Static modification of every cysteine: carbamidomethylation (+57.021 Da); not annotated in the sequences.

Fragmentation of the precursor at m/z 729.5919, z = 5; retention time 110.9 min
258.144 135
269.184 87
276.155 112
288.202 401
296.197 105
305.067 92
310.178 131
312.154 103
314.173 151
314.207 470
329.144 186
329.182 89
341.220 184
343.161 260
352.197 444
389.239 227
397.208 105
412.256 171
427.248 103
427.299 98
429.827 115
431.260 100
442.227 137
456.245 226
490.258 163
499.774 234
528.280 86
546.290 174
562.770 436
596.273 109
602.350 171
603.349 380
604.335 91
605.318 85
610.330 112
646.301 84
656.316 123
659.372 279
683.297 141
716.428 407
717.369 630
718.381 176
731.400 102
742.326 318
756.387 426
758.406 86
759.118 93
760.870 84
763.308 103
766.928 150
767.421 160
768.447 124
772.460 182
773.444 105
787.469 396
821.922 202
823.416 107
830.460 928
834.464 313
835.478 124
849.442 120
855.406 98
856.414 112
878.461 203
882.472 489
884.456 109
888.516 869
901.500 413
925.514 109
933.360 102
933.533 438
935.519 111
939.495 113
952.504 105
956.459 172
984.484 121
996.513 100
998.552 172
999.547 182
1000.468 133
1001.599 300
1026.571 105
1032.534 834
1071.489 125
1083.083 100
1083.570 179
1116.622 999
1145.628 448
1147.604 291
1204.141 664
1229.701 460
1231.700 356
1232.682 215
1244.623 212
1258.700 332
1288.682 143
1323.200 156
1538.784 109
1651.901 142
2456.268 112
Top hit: THLEDSLSLGRPLLIEDIREELDPALDNVLEK as its M+1 isotope
Estimated confidence: strong, 90%
Chemical formula: C159H264N42O55 | Theoretical neutral mass: 3641.9152 Da | Matched intensity: 31% | Bonds covered: 13 of 31 | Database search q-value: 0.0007 | Precursor neutral mass: 3642.923 Da (M+1 peak)
Annotation:
mz,ion
276.155,y2
389.239,y3
602.350,y5
717.369,y6
830.460,y7
901.500,y8
998.552,y9
499.774,y9++
352.197,b3
596.273,b5
683.297,b6
996.513,b9
605.318,b11++
766.928,b14++
1323.200,b23++
882.472,b23+++
258.144,y2-H2O
884.456,y8-NH3
1288.682,b12-H2O
758.406,b14-NH3++
296.197,internal LSL-H2O
314.207,internal LSL
329.144,internal DNV
343.161,internal LDN
397.208,internal LDPA
442.227,internal LDNV
456.245,internal NVLE
528.280,internal IREE
603.349,y5 isotope

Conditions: The sample originates from Ovis aries. The protease here was trypsin. Source instrument: Q Exactive Plus.